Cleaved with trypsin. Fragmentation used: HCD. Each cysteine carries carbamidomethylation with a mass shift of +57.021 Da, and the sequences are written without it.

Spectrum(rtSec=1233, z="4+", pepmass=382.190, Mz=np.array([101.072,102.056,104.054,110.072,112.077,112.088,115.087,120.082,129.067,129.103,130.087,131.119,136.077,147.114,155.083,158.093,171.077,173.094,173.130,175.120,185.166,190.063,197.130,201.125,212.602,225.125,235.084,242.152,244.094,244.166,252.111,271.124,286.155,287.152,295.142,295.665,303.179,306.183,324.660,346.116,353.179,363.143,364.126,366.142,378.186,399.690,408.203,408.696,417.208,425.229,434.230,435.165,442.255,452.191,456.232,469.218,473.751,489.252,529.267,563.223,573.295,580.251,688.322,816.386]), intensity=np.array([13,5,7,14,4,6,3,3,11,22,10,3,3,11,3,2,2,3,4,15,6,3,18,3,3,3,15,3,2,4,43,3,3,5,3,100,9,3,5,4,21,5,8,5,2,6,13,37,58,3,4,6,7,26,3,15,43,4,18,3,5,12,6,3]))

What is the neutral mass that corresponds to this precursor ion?
1524.731 Da, found by subtracting 1.00728 from the m/z and multiplying the difference by 4.

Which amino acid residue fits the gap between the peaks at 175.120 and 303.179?
Subtraction gives 128.059, which matches the residue mass of glutamine (Q) (128.059).

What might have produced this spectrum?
{"NHEAQIQDMRQR": "secure"}

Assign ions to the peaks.
y(1) 175.12, y(2) 303.18, y(4)++ 295.67, y(5)++ 353.18, y(6)++ 417.21, y(7)++ 473.75, y(9)++ 573.30, b(2) 252.11, b(4) 452.19, b(5) 580.25, y(1)-NH3 158.09, y(2)-NH3 286.16, y(3)-NH3 442.26, y(4)-NH3++ 287.15, y(5)-NH3 688.32, y(6)-NH3 816.39, y(6)-H2O++ 408.20, y(6)-NH3++ 408.70, y(8)-NH3++ 529.27, b(2)-NH3 235.08, b(3)-H2O 363.14, b(3)-NH3 364.13, b(4)-NH3 435.17, b(5)-NH3 563.22, internal QI 242.15, internal QD 244.09, imm Q 101.07, imm E 102.06, imm M 104.05, imm H 110.07, imm R-NH3 112.09

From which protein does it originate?
Myosin-10 (MYH10, P35580), residues 1189 to 1200.